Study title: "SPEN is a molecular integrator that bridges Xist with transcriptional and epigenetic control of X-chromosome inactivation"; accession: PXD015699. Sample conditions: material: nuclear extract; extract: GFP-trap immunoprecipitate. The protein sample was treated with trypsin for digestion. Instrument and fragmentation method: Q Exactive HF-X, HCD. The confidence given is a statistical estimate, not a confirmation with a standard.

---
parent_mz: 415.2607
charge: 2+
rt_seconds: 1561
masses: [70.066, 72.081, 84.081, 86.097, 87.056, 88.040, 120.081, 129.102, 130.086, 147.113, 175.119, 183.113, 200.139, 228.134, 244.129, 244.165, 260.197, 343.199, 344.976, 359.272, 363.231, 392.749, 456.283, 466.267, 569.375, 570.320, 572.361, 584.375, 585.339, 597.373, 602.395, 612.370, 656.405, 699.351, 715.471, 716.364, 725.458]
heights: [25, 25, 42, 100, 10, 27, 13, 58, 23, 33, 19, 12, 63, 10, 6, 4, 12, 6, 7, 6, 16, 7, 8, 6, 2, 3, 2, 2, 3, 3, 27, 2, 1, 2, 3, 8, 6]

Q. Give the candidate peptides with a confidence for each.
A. NIDKVLK, 98%

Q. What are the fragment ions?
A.
147.113 → y1
260.197 → y2
715.471 → y6
228.134 → b2
570.320 → b5
129.102 → y1-H2O
130.086 → y1-NH3
584.375 → y5-H2O
87.056 → a1
200.139 → a2
244.129 → DK internal
343.199 → DKV internal
456.283 → IDKV internal
72.081 → imm V
84.081 → imm K-NH3
86.097 → imm L/I
88.040 → imm D

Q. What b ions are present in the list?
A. b2 and b5.